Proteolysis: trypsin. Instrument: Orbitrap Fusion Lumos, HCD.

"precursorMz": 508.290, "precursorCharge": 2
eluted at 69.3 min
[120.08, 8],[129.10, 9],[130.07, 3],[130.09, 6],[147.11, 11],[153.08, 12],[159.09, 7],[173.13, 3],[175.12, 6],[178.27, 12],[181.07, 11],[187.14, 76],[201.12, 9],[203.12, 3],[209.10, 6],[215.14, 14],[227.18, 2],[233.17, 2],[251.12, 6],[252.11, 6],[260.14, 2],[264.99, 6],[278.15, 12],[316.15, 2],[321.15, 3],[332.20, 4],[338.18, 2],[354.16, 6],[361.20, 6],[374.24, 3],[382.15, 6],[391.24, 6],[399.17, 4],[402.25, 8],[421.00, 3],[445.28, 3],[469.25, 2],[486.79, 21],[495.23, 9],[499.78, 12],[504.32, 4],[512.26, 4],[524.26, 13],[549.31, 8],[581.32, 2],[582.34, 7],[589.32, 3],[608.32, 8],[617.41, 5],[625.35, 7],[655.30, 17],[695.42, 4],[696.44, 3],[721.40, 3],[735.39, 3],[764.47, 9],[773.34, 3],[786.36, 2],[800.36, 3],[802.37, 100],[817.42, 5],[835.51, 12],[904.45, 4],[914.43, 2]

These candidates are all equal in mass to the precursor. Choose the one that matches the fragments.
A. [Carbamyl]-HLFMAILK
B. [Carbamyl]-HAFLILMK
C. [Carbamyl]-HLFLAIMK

Choose B, [Carbamyl]-HAFLILMK. Number of matched b and y ions: 3 for A, 12 for B and 6 for C.

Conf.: probable
Identified fragments: 153.08 -> a1+; 278.15 -> y2+; 499.78 -> precursor-NH3++; 835.51 -> y7+; 181.07 -> b1+; 147.11 -> y1+; 129.10 -> y1-H2O+; 764.47 -> y6+; 120.08 -> immonium F; 625.35 -> b5+; 391.24 -> y3+; 252.11 -> b2+; 130.09 -> y1-NH3+; 617.41 -> y5+; 332.20 -> AFL internal; 512.26 -> b4+; 504.32 -> y4+; 399.17 -> b3+; 445.28 -> AFLI internal; 374.24 -> FLI internal; 260.14 -> y2-H2O+